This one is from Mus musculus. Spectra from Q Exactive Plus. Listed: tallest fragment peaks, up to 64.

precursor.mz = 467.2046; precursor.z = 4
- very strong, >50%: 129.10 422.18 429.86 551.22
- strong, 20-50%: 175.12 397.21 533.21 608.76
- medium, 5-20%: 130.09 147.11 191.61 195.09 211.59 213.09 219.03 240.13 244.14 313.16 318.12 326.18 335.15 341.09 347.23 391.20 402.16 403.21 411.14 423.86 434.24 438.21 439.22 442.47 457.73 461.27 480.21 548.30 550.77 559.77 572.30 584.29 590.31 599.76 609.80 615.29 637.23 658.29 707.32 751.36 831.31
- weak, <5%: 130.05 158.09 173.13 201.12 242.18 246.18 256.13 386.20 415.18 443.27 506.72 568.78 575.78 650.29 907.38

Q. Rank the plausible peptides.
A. SRS[Phospho]PEGHKAEGVESC[Carbamidomethyl]R
Confidence: 95%

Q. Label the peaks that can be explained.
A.
y1-NH3+	158.09
y1+	175.12
internal GH	195.09
y3++	211.59
b2+	244.14
b3-H3PO4+	313.16
y2-NH3+	318.12
y2+	335.15
internal KAEG	386.20
b3+	411.14
internal EGVE	415.18
y3+	422.18
b8++	480.21
b9-H2O++	506.72
y4-H2O+	533.21
y4+	551.22
b11-H3PO4++	559.77
b11-H2O++	599.76
b11++	608.76
y11++	615.29
b5+	637.23
y5+	650.29
b12++	658.29
y6+	707.32
b7+	831.31
y8+	907.38

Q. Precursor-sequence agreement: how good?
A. Referenced to the computed m/z of 467.2045, the error is +0.3 ppm.